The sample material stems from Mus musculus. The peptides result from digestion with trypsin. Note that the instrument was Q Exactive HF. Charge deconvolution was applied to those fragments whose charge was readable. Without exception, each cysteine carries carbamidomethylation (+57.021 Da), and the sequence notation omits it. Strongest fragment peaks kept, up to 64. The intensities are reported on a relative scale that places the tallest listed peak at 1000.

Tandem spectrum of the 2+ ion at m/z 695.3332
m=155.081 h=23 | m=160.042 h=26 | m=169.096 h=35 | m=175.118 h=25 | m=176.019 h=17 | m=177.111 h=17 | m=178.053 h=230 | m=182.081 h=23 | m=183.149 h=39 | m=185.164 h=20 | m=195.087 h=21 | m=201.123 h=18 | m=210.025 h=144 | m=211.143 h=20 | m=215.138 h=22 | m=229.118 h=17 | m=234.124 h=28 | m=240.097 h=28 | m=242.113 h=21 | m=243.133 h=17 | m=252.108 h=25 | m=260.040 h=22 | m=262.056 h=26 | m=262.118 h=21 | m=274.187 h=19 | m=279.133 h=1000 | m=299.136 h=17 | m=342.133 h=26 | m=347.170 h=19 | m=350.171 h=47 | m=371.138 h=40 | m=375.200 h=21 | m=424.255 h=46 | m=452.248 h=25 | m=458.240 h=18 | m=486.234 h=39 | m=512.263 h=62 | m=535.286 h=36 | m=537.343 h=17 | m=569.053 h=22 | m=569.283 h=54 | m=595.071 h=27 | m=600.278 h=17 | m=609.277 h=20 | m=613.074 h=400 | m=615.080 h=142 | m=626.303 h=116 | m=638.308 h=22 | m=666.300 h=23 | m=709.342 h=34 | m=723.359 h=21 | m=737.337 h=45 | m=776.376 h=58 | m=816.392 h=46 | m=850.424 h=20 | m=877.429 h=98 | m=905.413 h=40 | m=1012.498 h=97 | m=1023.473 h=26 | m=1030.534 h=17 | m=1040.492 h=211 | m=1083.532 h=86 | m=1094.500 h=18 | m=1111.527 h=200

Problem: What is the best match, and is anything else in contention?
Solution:
#1 NFIHGGPPGYAPY [confident, 99%]

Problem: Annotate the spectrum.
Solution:
155.08,int GP
169.10,int AP
182.08,y1
195.09,int HG
234.12,a2
252.11,int HGG
262.12,b2
279.13,y2
350.17,y3
375.20,b3
486.23,int PPGYA
512.26,b4
569.28,b5
609.28,b6-NH3
626.30,b6
638.31,y12++
723.36,b7
877.43,b9
1012.50,a10
1023.47,b10-NH3
1040.49,b10
1083.53,a11
1094.50,b11-NH3
1111.53,b11